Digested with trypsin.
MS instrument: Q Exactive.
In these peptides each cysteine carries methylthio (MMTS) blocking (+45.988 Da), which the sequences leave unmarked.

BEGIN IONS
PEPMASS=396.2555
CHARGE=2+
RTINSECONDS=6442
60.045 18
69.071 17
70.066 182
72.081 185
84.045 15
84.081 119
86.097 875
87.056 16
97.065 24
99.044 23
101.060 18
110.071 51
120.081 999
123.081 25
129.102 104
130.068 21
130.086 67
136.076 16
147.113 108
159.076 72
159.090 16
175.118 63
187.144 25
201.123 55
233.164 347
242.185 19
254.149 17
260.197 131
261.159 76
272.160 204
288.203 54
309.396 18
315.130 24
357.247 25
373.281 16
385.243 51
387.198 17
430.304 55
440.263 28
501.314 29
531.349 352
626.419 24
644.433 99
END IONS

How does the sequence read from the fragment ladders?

With a charge of 2+, the precursor at m/z 396.2555 amounts to 790.496 Da as a neutral molecule.

We read the y series from the C-terminus, starting from water plus a proton (19.018):
y1 147.113: +128.095 = K
y2 260.197: +113.084 = L/I
y3 373.281: +113.084 = L/I
y4 430.304: +57.023 = G
y5 531.349: +101.045 = T
y6 644.433: +113.084 = L/I
From the last y ion up to MH+: 147.07 = F

With a calculated mass of 790.495 Da, FLTGLLK is the matched peptide. The mass differences alone cannot distinguish L from I.

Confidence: 99%
Peak annotations: F immonium = 120.081; L/I immonium = 86.097; y5 = 531.349; a2 = 233.164; internal LTG = 272.160; y2 = 260.197; K-17 immonium = 84.081; y1 = 147.113; y1-18 = 129.102; y6 = 644.433; b2 = 261.159; internal TG = 159.076; y1-17 = 130.086; y4 = 430.304; internal LTGL = 385.243; y6-18 = 626.419; y2-18 = 242.185; internal LTG-18 = 254.149; y3 = 373.281